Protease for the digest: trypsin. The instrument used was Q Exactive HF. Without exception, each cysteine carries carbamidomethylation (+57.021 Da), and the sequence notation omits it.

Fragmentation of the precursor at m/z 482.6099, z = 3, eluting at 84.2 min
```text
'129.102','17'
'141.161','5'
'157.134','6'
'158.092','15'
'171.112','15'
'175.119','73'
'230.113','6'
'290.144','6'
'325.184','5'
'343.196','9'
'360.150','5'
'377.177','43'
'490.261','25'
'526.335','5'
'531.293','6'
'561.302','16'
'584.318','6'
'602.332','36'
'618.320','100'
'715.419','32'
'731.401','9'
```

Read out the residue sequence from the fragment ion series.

Neutral mass 1444.808 Da (precursor m/z 482.6099, 3+).

The y ladder begins at 19.018 (water plus a proton) and is read from the C-terminus:
y1 175.119: +156.101 = R
y2 290.144: +115.025 = D
y3 377.177: +87.033 = S
y4 490.261: +113.084 = L/I
y5 561.302: +71.041 = A
y6 618.320: +57.018 = G
y7 731.401: +113.081 = L/I
From the final y ion to the full peptide (MH+): 714.41 = an open gap

The b ions, taken from the N-terminus, build up from a proton (1.007):
b ion 531.293: +530.286 = an open gap
b ion 602.332: +71.039 = A
b ion 715.419: +113.087 = L/I

Sequence with mass gaps: (530.286 Da)ALLGALSDR. Mass does not tell L from I, so L stands for either.

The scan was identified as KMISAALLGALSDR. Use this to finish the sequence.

530.286 Da is KMISA, whose residues add up to 530.289.
The whole peptide comes to 1444.807 Da, against 1444.808 measured.

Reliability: 0.95
Annotated peaks: 158.092 (y1-NH3); 171.112 (internal LG); 175.119 (y1); 230.113 (internal SAA); 290.144 (y2); 343.196 (internal ISAA); 360.150 (y3-NH3); 377.177 (y3); 490.261 (y4); 531.293 (b5); 561.302 (y5); 584.318 (b6-H2O); 602.332 (b6); 618.320 (y6); 715.419 (b7); 731.401 (y7)